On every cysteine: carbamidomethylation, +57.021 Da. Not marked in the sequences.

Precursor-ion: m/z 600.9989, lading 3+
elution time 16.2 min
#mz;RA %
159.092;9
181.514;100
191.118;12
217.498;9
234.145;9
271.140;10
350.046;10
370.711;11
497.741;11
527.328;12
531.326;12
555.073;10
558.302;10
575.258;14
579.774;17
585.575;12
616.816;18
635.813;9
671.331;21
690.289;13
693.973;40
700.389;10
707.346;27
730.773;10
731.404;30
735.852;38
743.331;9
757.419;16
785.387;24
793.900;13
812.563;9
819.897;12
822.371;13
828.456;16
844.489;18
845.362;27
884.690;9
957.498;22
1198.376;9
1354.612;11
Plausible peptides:
1. RGSILTEAELEAEVKR | 0.90
Molecular formula: C76H133N23O27; Calculated monoisotopic mass: 1799.9741 Da; Precursor error: +0.4 ppm; Cleavages seen: 6 of 15; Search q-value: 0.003
Explained peaks: {"b5": 527.328, "y4": 531.326, "y6": 731.404, "b7": 757.419, "b8": 828.456, "y7": 844.489, "b9": 957.498}

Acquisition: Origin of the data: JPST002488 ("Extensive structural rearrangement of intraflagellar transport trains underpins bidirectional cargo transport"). organism=Chlamydomonas reinhardtii. The sample: strain: CC-4422 (dhc1b-3, mt+); genotype: dhc1b-3 temperature-sensitive dynein-2 heavy chain mutant; material: cilia; treatment: 34 °C for 10 hours, in situ DSSO cross-linking; medium: Tris-acetate-phosphate (TAP); extract: DSSO cross-linked peptides, size exclusion chromatography fraction; fraction: SEC A2. Proteolysis was carried out with trypsin. The data come from Orbitrap Eclipse.